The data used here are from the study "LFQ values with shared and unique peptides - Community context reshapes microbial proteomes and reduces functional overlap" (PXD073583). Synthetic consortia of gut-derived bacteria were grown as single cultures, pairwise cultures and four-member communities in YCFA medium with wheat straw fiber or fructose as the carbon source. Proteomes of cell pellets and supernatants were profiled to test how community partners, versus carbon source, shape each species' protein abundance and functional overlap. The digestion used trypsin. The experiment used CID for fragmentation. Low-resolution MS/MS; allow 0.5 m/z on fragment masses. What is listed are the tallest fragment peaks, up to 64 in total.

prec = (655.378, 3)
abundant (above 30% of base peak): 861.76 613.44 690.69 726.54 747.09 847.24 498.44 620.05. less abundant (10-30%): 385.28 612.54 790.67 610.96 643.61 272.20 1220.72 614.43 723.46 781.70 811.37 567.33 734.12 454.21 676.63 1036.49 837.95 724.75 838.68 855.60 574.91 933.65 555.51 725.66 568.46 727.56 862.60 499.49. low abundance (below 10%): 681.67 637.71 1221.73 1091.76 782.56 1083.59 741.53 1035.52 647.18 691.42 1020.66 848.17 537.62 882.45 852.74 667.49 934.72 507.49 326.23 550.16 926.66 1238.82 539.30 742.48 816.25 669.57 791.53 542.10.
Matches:
1. EITQIRPLSAEIDLIPR: 0.99
Elemental formula: C87H150N24O27
Theoretical neutral mass: 1963.1102 Da
Explained intensity: 81%
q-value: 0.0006
Protein match: Polyribonucleotide nucleotidyltransferase (pnp, A0A1M6CEG3)
Residues: 319-335
Species: Butyrivibrio fibrisolvens
Observed mass: 1963.112 Da
Ions assigned: y_2 = 272.20, b_3-H2O = 326.23, y_3 = 385.28, b_4-H2O = 454.21, y_4 = 498.44, y_4 M+1 = 499.49, y_9(2+) = 507.49, b_10(2+) = 555.51, b_5-H2O = 567.33, y_15(3+) = 574.91, b_11-H2O(2+) = 610.96, y_11(2+) = 612.54, y_5 = 613.44, y_5 M+1 = 614.43, b_11(2+) = 620.05, b_12-H2O(2+) = 667.49, b_12(2+) = 676.63, y_12-H2O(2+) = 681.67, y_12(2+) = 690.69, b_6-H2O = 723.46, y_6 = 726.54, y_6 M+1 = 727.56, b_13(2+) = 734.12, b_6 = 741.53, y_13(2+) = 747.09, b_14-H2O(2+) = 781.70, b_14(2+) = 790.67, y_14(2+) = 811.37, b_15(2+) = 847.24, y_15-H2O(2+) = 852.74, y_7 = 855.60, y_15(2+) = 861.76, y_8 = 926.66, b_8-H2O = 933.65, b_8-H2O M+1 = 934.72, b_9-H2O = 1020.66, b_10-H2O = 1091.76, b_11-H2O = 1220.72, b_11-H2O M+1 = 1221.73, b_11 = 1238.82